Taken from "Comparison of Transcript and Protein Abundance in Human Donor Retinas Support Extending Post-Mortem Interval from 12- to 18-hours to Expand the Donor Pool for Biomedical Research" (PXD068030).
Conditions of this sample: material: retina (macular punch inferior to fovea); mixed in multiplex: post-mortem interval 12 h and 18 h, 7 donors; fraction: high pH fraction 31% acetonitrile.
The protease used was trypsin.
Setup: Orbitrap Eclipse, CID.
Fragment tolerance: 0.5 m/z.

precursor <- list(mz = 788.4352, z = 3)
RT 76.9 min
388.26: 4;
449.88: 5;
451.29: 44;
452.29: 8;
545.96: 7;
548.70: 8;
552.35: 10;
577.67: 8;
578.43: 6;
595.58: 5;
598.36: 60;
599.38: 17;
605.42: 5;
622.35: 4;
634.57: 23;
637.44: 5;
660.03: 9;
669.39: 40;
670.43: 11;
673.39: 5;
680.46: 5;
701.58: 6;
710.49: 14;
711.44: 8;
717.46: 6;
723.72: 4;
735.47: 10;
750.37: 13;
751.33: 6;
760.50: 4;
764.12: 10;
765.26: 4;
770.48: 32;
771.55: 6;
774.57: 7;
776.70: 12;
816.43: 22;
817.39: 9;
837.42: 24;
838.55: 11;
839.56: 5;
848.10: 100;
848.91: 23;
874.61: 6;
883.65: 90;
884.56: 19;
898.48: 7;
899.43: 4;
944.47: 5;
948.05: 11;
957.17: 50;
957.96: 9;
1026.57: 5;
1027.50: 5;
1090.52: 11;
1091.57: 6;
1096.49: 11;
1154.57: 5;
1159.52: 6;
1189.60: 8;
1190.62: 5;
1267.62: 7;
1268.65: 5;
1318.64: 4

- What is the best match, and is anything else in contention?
  [TMTpro]-ATC[Carbamidomethyl]ISPGVVETQFAFK[TMTpro]
Estimated confidence: 99%

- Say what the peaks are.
  y1+: 451.29
y1+ M+1: 452.29
b8++: 545.96
y2+: 598.36
y2+ M+1: 599.38
b10++: 660.03
y3+: 669.39
y3+ M+1: 670.43
b11++: 710.49
b4+: 750.37
b4+ M+1: 751.33
y11++: 764.12
b12++: 774.57
y4+: 816.43
y4+ M+1: 817.39
b5+: 837.42
b5+ M+1: 838.55
b13++: 848.10
b14++: 883.65
b15-H2O++: 948.05
b15++: 957.17
b8+: 1090.52
b8+ M+1: 1091.57
b9+: 1189.60
b9+ M+1: 1190.62
b10+: 1318.64